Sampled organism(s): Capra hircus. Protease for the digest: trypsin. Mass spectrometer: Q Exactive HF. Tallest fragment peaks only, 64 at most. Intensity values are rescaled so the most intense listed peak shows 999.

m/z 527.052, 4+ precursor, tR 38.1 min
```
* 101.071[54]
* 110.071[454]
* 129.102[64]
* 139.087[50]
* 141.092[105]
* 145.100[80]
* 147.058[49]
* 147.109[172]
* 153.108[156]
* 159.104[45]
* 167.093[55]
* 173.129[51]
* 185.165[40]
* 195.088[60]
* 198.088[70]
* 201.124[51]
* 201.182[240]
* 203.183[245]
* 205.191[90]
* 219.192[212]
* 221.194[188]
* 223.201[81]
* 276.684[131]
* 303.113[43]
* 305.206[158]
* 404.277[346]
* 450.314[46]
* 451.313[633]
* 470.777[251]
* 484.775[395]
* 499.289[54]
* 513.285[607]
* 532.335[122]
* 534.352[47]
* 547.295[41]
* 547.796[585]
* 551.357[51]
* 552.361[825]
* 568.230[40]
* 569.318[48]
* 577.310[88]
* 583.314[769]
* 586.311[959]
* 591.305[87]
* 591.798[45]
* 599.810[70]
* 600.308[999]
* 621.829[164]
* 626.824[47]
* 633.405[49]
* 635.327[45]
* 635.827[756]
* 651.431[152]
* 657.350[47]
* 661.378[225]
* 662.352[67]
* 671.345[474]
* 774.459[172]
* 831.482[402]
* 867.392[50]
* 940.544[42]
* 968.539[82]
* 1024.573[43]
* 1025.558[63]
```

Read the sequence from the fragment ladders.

The neutral mass calculated from the precursor m/z 527.052 and charge 4+ is 2104.179 Da.

Beginning at water plus a proton (19.018), read the y ions from the C-terminus:
y1 451.313: +432.295 = K(+304.21)
y2 552.361: +101.048 = T
y3 651.431: +99.070 = V
Interval from the last y ion to the full peptide (MH+): 1453.76 = an unresolved gap

The b series goes from the N-terminus, and its starting value is a proton (1.007):
b1 404.277: +403.270 = V with the terminal +304.21
b2 532.335: +128.058 = Q
b3 661.378: +129.043 = E
b4 774.459: +113.081 = L/I
b5 831.482: +57.023 = G
b6 968.539: +137.057 = H
b7 1025.558: +57.019 = G

Joining the ladders at b 1025.558 and y 651.431: 429.20 = an unresolved gap

Together the steps give (itraq8)-VQELGHG(429.20 Da)VTK(itraq8), with each open stretch written as its mass. Each L may be isoleucine.

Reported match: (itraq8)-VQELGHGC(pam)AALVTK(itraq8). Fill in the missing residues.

C(pam)AAL weighs 429.205, for the gap of 429.20.
Peptide mass: 2104.192 Da (calculated).

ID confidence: 0.90
Peak assignments:
101.07  imm Q
110.07  imm H
167.09  GH-CO internal
173.13  VT-CO internal
195.09  GH internal
201.12  VT internal
276.68  y2++
404.28  b1+
451.31  y1+
484.78  b6++
513.29  b7++
532.34  b2+
534.35  y2-H2O+
552.36  y2+
591.31  b8-H2O++
591.80  b8-NH3++
600.31  b8++
626.82  b9-H2O++
635.83  b9++
651.43  y3+
661.38  b3+
671.35  b10++
774.46  b4+
831.48  b5+
940.54  a6+
968.54  b6+
1025.56  b7+